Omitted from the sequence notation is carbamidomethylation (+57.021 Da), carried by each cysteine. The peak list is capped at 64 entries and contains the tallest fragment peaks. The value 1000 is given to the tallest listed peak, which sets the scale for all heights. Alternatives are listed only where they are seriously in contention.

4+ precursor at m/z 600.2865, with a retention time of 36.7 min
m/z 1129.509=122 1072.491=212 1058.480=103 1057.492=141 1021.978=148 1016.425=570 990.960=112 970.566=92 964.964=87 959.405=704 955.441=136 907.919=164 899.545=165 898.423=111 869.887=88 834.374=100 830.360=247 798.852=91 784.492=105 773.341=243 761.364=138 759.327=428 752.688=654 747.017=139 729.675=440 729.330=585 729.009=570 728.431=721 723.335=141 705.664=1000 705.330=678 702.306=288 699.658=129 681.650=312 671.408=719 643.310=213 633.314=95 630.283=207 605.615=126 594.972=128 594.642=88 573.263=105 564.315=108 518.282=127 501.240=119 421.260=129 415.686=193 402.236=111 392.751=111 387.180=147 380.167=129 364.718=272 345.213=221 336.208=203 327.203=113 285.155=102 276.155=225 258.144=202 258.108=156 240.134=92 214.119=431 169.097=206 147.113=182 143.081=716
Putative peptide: AAAAADLANRSGESNTHQDIEEK (prob. 99%)
Calculated mass: 2397.1157 Da
Explained intensity: 41%
Backbone bonds with an ion: 12 of 22
Protein: ATP-dependent clpX-like chaperone, mitochondrial (CLPX, O76031)
Precursor neutral mass: 2397.117 Da
Residues whose order the peaks leave open: D6-L7, A8-S14, N15-T16, I20-E21
Assigned peaks: 705.664 [y(19)+++ iso1], 143.081 [b(2)], 705.330 [y(19)+++], 752.688 [y(21)+++], 729.009 [y(20)+++], 214.119 [b(3)], 681.650 [y(18)+++], 276.155 [y(2)], 643.310 [b(14)++], 258.144 [y(2)-H2O], 147.113 [y(1)], 907.919 [y(16)++], 258.108 [int(AAD)], 1021.978 [y(18)++], 1057.492 [y(19)++], 761.364 [y(6)], 518.282 [y(4)], 605.615 [y(16)+++], 898.423 [y(7)], 285.155 [b(4)], 633.314 [y(5)]

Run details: Species of origin: Homo sapiens. Sample conditions: strain: NB4; material: cells; medium: RPMI-1640; method: label-free nanoLC-MS/MS, Q Exactive, Top10 HCD. Digested with trypsin. Dissociation method: HCD.